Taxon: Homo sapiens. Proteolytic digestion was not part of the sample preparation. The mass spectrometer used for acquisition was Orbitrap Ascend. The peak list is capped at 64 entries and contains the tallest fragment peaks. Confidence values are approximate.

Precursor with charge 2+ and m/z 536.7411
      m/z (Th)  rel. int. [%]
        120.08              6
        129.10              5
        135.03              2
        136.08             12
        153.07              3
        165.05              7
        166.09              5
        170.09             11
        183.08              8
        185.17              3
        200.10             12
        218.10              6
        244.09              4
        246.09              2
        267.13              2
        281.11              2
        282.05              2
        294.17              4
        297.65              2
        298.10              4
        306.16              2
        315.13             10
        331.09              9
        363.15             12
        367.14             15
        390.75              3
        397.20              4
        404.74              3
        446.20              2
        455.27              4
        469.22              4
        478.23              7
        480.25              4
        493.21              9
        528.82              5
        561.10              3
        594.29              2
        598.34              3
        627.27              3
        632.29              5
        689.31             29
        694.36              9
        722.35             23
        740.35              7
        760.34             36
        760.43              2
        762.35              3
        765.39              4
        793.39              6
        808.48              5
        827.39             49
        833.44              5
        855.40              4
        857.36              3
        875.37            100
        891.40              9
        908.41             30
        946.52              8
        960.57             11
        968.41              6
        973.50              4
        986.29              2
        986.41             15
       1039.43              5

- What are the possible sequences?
  NMSLRDSSY (confidence 0.95)

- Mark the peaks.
  y5 (627.27) | y6 +L (740.35) | y7 +S (827.39) | b2 +NM (246.09) | b8 (891.40) | y6-H2O (722.35) | a2 (218.10) | imm. Y (136.08)
Probably co-isolated: AQDAGYRMY, 2+, precursor 537.74. Ions: b2 (200.10) | b3 (315.13) | y3 (469.22) | y4 (632.29) | y5 (689.31) | y6 (760.34) | b7 (762.35) | y7 (875.37)